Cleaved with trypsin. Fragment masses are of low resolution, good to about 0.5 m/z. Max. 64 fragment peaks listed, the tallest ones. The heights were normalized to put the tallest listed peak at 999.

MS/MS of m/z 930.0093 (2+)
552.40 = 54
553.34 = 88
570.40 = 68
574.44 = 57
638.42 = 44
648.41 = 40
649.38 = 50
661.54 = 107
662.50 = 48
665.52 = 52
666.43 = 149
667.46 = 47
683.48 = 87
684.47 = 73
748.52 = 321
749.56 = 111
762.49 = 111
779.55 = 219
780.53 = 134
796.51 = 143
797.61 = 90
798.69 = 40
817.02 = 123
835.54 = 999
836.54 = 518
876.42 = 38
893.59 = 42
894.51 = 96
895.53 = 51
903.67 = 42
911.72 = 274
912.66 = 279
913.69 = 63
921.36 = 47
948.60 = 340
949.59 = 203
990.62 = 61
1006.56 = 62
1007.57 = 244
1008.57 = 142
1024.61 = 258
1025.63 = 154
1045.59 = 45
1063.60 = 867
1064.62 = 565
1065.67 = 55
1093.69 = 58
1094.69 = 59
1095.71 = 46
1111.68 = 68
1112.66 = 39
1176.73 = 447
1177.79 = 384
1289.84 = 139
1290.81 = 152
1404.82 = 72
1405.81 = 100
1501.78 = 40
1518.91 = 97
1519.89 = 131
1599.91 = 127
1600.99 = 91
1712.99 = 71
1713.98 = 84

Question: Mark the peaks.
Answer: y5 = 574.44 | y6 +S = 661.54 | y7 +S = 748.52 | y8 +S = 835.54 | y9 +I = 948.60 | y10 +D = 1063.60 | y11 +L = 1176.73 | y12 +L = 1289.84 | y13 +D = 1404.82 | y14 +N = 1518.91 | b5 = 570.40 | b6 +L = 683.48 | b7 +L = 796.51 | b9 +DI = 1024.61 | b10 +S = 1111.68 | b15 = 1599.91 | b16 +L = 1712.99 | y10-H2O = 1045.59 | y14-NH3 = 1501.78 | b5-H2O = 552.40 | b5-NH3 = 553.34 | b6-H2O = 665.52 | b6-NH3 = 666.43 | b7-NH3 = 779.55 | b8-H2O = 893.59 | b8-NH3 = 894.51 | b9-H2O = 1006.56 | b9-NH3 = 1007.57 | b10-H2O = 1093.69 | b10-NH3 = 1094.69 | y6 13C = 662.50 | b6-NH3 13C = 667.46 | y7 13C = 749.56 | b7-NH3 13C = 780.53 | b7 13C = 797.61 | y8 13C = 836.54 | b8-NH3 13C = 895.53 | y9 13C = 949.59 | b9-NH3 13C = 1008.57 | b9 13C = 1025.63 | y10 13C = 1064.62 | b10-NH3 13C = 1095.71 | b10 13C = 1112.66 | y11 13C = 1177.79 | b15 13C = 1600.99 | b16 13C = 1713.98

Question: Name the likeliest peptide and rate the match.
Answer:
1. LNLNDLLDISSSTNVLK 99%

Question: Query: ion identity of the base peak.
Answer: The identity of the m/z 835.54 peak is y8: the last 8 residues (SSSTNVLK), charge 1+.

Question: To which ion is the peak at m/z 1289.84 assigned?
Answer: m/z 1289.84 is y12: the last 12 residues (LLDISSSTNVLK), charge 1+.

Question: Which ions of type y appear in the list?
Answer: y5, y6, y7, y8, y9, y10, y11, y12, y13 and y14.